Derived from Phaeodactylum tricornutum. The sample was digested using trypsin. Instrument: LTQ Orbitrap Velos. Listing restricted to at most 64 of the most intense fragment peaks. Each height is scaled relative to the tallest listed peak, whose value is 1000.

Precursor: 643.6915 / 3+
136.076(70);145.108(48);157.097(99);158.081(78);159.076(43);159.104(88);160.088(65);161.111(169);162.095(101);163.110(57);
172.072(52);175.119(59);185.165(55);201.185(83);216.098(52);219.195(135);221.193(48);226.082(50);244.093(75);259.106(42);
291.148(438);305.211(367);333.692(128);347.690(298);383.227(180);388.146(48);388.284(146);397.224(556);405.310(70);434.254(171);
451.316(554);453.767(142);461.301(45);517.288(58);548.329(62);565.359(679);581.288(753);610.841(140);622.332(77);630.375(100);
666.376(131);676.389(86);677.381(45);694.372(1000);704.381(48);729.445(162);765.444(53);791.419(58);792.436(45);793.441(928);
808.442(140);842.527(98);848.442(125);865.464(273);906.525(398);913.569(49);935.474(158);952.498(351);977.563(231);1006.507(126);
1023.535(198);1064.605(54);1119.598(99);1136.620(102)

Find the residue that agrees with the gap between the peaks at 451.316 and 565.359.
They sit 114.043 apart, and that matches asparagine (N) (residue mass 114.043).

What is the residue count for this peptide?
Its length is 12 residues.

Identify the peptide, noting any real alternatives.
[+304.2054]-EM[+15.9949]IVLASGNENK[+304.2054]
Conf.: confident, 99%

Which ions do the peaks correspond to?
159.076 internal AS; 172.072 internal GN; 216.098 internal ASG; 226.082 internal NE-H2O; 244.093 internal NE; 305.211 whole tag; 388.146 internal SGNE; 434.254 b1; 451.316 y1; 517.288 b2-CH4SO; 548.329 y2-NH3; 565.359 y2; 581.288 b2; 630.375 b3-CH4SO; 666.376 a3; 676.389 y3-H2O; 677.381 y3-NH3; 694.372 b3; 729.445 b4-CH4SO; 765.444 a4; 791.419 y4-NH3; 793.441 b4; 808.442 y4; 842.527 b5-CH4SO; 848.442 y5-NH3; 865.464 y5; 906.525 b5; 913.569 b6-CH4SO; 935.474 y6-NH3; 952.498 y6; 977.563 b6; 1006.507 y7-NH3; 1023.535 y7; 1119.598 y8-NH3; 1136.620 y8

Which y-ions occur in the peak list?
y1, y2, y4, y5, y6, y7 and y8.

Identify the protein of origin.
Uncharacterized protein (PTTT1_LOCUS30580, A0A8J9X5B4), residues 33 to 44.

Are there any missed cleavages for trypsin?
None.